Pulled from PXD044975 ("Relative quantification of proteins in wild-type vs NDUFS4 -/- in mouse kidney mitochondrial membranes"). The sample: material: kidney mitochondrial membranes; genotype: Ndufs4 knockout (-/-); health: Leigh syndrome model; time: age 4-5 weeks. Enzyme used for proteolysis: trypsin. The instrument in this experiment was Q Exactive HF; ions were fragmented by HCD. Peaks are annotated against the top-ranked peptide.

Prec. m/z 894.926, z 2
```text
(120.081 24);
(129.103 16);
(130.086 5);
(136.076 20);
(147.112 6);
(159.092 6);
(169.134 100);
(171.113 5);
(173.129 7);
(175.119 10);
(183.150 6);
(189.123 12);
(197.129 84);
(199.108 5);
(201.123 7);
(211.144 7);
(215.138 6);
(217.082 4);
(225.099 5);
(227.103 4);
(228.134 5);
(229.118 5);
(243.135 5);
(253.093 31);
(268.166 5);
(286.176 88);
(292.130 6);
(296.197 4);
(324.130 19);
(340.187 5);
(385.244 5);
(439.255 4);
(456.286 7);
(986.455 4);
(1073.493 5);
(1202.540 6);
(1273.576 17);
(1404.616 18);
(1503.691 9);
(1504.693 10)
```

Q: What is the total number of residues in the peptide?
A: The peptide has 17 residues.

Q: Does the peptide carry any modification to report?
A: The answer is no.

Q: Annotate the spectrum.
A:
ion	m/z
y2	189.123
y3	286.176
y4	385.244
b3	292.130
b9	986.455
b10	1073.493
b11	1202.540
b12	1273.576
b13	1404.616
b14	1503.691
y2-H2O	171.113
y3-H2O	268.166
internal-VPV	296.197
Imm-F	120.081
b14 isotope	1504.693

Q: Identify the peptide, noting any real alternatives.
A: GFSLELSDHSEAMVPVA
Estimated confidence: high, 99%

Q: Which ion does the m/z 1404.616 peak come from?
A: The annotation at m/z 1404.616 is b13, which stands for the first 13 residues (GFSLELSDHSEAM), charge 1+.

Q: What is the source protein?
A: Low-density lipoprotein receptor-related protein 2 (Lrp2, A2ARV4), residues 2076 to 2092.

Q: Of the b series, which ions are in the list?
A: b3, b9, b10, b11, b12, b13 and b14.

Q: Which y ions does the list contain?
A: y2, y3 and y4.